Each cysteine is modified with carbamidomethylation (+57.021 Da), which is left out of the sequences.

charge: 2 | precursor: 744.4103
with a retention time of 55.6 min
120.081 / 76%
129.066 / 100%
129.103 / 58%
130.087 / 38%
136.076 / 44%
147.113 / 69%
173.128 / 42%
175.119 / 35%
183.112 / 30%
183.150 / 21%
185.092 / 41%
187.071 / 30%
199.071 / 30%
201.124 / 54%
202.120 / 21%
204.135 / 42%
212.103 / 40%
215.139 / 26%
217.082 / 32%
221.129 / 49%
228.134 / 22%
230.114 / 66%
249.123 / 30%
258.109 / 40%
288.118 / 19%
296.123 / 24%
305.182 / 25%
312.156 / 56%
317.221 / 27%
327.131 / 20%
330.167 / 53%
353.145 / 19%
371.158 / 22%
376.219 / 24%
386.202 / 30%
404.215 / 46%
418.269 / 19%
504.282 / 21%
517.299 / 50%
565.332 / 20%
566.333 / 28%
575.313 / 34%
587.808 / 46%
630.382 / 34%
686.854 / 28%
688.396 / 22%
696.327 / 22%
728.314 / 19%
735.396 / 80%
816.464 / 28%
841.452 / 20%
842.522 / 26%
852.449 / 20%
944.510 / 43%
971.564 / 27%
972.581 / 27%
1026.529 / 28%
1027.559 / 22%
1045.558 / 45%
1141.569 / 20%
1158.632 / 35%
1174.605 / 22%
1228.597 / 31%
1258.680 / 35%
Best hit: QTTGEEVLLIQEK
Confidence: high, 99%
Modifications: none
Molecular formula: C64H110N16O24
Calculated mass: 1486.7879 Da
Precursor mass error: +12.2 ppm
Species: Mus musculus
Order not shown by the fragments: Q1-T2, T3-E5, V7-L8, Q11-E12
Identified fragments:
147.113,y(1)
404.215,y(3)
517.299,y(4)
630.382,y(5)
842.522,y(7)
971.564,y(8)
1258.680,y(11)
230.114,b(2)
129.103,y(1)-18
130.087,y(1)-17
386.202,y(3)-18
212.103,b(2)-18
371.158,b(4)-17
728.314,b(7)-17
202.120,a(2)
735.396,p-18^2
288.118,int. TGE

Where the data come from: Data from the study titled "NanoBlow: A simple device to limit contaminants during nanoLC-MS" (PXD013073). Sample species: Mus musculus. Sample conditions: material: brain tryptic digest; dose: 100 ng peptide injected. Digestion: trypsin. The instrument was Q Exactive, and the fragmentation method was HCD.